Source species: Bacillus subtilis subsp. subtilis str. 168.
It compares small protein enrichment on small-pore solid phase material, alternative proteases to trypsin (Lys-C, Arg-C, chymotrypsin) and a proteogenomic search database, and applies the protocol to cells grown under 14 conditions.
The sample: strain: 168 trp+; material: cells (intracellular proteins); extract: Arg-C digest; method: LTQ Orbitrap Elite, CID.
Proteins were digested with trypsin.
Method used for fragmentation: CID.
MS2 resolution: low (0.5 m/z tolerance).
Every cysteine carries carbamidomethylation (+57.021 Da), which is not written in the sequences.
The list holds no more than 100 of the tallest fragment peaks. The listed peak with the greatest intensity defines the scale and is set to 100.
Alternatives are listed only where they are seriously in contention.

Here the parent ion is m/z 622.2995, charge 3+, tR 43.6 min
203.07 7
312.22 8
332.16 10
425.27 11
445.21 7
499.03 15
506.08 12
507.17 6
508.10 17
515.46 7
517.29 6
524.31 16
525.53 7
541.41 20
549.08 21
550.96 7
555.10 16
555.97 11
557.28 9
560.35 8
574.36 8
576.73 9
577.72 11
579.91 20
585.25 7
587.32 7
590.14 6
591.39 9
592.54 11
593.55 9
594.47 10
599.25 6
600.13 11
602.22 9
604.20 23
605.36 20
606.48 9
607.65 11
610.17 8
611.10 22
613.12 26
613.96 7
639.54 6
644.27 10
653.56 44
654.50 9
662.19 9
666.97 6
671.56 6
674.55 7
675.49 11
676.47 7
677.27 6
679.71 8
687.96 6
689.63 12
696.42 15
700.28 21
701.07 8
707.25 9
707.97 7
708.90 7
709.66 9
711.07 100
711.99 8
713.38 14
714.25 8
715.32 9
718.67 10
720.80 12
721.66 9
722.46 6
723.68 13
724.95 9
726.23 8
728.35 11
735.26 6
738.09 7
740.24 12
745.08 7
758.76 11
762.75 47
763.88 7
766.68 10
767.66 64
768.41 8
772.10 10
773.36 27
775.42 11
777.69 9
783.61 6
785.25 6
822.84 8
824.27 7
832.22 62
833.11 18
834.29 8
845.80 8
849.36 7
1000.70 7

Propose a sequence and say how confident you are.
SDELDFEKTFEVIHR - 0.99

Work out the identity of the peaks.
203.07 b2, 312.22 y2, 332.16 b3, 425.27 y3, 445.21 b4, 515.46 y8 2+, 524.31 y4, 560.35 b5, 579.91 y9 2+, 653.56 y10 2+ or y5, 707.25 b6, 711.07 y11 2+, 720.80 b12 2+, 767.66 y12 2+, 777.69 b13 2+, 832.22 y13 2+

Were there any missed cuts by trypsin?
1 found, after K8.

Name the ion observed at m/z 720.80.
What appears at m/z 720.80 is b12 2+, namely the first 12 residues (SDELDFEKTFEV), charge 2+.

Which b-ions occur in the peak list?
b2, b3, b4, b5, b6, b12 and b13.